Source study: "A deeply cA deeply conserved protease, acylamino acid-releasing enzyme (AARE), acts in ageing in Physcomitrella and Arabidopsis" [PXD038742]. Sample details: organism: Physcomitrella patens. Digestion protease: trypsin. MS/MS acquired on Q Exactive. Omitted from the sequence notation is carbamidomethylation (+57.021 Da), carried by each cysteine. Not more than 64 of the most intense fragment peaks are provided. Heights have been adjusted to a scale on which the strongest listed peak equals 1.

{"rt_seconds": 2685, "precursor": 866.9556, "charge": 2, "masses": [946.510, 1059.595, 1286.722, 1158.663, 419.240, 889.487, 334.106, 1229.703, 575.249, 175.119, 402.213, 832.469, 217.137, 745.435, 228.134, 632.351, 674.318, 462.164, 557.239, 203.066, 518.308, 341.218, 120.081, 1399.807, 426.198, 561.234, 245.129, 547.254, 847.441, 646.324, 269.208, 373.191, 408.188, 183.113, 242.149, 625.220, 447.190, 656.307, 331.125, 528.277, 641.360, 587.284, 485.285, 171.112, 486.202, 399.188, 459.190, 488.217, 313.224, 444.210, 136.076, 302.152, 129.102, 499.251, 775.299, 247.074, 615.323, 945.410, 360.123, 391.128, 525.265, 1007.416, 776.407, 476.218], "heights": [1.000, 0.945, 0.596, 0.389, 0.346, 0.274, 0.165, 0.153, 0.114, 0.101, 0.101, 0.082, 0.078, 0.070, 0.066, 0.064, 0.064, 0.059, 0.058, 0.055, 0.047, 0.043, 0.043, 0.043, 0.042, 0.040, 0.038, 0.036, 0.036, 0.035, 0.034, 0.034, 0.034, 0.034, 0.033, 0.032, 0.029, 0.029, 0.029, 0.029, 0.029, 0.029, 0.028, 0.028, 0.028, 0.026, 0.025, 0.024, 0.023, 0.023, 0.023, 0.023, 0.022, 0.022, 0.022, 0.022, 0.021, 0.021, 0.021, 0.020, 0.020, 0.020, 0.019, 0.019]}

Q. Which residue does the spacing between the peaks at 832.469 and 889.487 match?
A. The match is glycine (G): gap 57.018, residue mass 57.021.

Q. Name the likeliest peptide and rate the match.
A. {"SDMIGAVLGGSLNVPFR": 0.99}

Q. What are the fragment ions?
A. y1 175.119, y3 419.240, y4 518.308, y5 632.351, y6 745.435, y7 832.469, y8 889.487, y9 946.510, y10 1059.595, y11 1158.663, y12 1229.703, y13 1286.722, y14 1399.807, b2 203.066, b3 334.106, b4 447.190, b6 575.249, b7 674.318, y3-NH3 402.213, y5-NH3 615.323, b5-H2O 486.202, b6-H2O 557.239, b7-H2O 656.307, a6 547.254, a7 646.324, int(IG) 171.112, int(LN) 228.134, int(IGA) 242.149, int(PF) 245.129, int(DM) 247.074, int(MIG) 302.152, int(IGAV) 341.218, int(MIGA) 373.191, immonium F 120.081

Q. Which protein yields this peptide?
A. GST N-terminal domain-containing protein (LOC112280458, A0A2K1KUA5, Physcomitrium patens), residues 84 to 100.

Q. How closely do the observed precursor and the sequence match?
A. Expected m/z 866.9562; deviation -0.7 ppm.